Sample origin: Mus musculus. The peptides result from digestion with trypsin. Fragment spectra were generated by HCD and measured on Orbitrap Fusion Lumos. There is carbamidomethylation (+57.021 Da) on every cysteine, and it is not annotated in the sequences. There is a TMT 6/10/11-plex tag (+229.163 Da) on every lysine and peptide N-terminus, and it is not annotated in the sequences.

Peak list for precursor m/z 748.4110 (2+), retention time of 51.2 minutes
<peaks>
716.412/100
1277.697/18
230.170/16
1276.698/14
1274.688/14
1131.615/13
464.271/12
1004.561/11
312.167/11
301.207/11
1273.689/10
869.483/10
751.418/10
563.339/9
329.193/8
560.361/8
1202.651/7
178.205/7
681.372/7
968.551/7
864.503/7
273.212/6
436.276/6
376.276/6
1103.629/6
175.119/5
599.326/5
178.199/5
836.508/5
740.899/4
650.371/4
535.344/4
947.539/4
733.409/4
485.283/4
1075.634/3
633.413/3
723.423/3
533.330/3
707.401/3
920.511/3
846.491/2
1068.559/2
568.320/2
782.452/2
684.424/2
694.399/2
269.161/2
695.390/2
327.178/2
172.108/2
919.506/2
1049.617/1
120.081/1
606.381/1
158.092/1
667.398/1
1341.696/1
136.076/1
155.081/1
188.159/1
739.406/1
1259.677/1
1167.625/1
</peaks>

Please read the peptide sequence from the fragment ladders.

The precursor's neutral mass is 1494.807 Da, given m/z 748.4110 and charge 2+.

The y series is read from the C-terminus and starts from water plus a proton (19.018):
y1 175.119: +156.101 = R
y3 329.193: +154.074 = possibly G + P
y? 485.283: +156.090 = possibly R, or G + V
What is left from the last y ion to MH+: 1010.53 = an unresolved gap

b series, read from the N-terminus, starting from a proton (1.007):
b1 301.207: +300.200 = A with the terminal +229.16
b2 464.271: +163.064 = Y
b3 563.339: +99.068 = V
b4 650.371: +87.032 = S
b5 751.418: +101.047 = T
b6 864.503: +113.085 = L/I
b8 1068.559: +204.056 = possibly G + M(+15.99)
b9 1167.625: +99.066 = V
How far from the last b ion to MH+ minus water? 310.18 = an unresolved gap

From b 864.503, y 485.283 and the neutral mass: 147.04 = M(+15.99)
From b 1068.559, y 485.283 and the neutral mass: 57.02 = G

The steps fix AYVSTLM[Oxidation]GV[154.074 Da]R, where a mass stands for residues that they leave open. I and L are not distinguished.

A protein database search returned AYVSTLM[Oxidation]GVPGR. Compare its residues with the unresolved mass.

PG accounts for the 154.074 gap (calc. 154.074).
Whole peptide: calculated 1494.807 Da, measured 1494.807.

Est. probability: 0.99
Fragment matches:
p-CH4SO++ 716.412
whole tag 230.170
y_11-CH4SO 1131.615
b_2 464.271
b_8-CH4SO 1004.561
y_3-NH3 312.167
b_1 301.207
y_9-CH4SO 869.483
b_5 751.418
b_3 563.339
y_3 329.193
y_10-CH4SO 968.551
b_6 864.503
a_1 273.212
a_2 436.276
b_9-CH4SO 1103.629
y_1 175.119
a_6 836.508
b_4 650.371
a_3 535.344
b_7-CH4SO 947.539
b_5-H2O 733.409
y_5 485.283
a_5 723.423
b_6-H2O 846.491
b_8 1068.559
y_6-CH4SO 568.320
y_8-CH4SO 782.452
y_1-NH3 158.092
immonium Y 136.076
p-H2O++ 739.406
b_9 1167.625